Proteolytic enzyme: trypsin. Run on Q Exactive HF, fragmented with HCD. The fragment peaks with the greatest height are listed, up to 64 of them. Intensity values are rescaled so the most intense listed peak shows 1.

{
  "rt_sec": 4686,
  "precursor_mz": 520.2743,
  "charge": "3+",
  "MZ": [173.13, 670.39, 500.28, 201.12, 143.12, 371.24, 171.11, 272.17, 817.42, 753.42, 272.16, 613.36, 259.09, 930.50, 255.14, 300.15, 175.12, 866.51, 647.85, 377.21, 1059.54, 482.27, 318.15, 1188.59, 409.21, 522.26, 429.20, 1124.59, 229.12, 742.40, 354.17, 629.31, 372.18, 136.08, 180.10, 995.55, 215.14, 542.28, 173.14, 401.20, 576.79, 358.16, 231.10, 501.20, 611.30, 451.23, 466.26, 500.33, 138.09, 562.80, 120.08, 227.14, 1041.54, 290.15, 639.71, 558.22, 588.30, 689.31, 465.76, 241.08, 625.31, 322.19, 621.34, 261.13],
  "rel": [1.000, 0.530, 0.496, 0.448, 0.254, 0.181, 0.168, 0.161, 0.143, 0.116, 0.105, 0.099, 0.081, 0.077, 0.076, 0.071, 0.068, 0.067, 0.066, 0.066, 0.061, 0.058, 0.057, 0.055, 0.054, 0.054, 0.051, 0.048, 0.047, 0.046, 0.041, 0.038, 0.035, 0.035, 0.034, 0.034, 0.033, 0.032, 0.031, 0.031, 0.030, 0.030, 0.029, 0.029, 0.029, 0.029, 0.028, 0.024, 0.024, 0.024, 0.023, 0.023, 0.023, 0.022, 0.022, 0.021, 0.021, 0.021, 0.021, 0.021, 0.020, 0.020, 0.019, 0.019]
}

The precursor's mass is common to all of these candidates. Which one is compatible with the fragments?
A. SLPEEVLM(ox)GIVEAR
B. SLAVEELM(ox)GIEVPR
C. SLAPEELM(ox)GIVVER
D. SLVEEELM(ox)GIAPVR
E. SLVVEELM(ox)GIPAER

Pick B, SLAVEELM(ox)GIEVPR. Tally of matched b and y ions: 2 for A, 15 for B, 3 for C, 4 for D and 2 for E.

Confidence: very high
Annotated peaks:
143.12	int. AV-CO
171.11	int. AV
173.13	a2
175.12	y1
201.12	b2
229.12	int. VE
231.10	int. EE-CO
241.08	int. EE-H2O
255.14	y2-NH3
259.09	int. EE
261.13	int. LM(ox)
272.16	b3
272.17	y2
300.15	int. AVE
318.15	int. LM(ox)G
354.17	int. EEL-H2O
358.16	int. VEE
371.24	y3
372.18	int. EEL
377.21	y7-CH4SO(2+)
409.21	y7(2+)
429.20	int. AVEE
465.76	y8(2+)
482.27	y4-H2O
611.30	b6-H2O
613.36	y5
629.31	b6
670.39	y6
742.40	b7
753.42	y7-CH4SO
817.42	y7
866.51	y8-CH4SO
930.50	y8
995.55	y9-CH4SO
1059.54	b10
1124.59	y10-CH4SO
1188.59	b11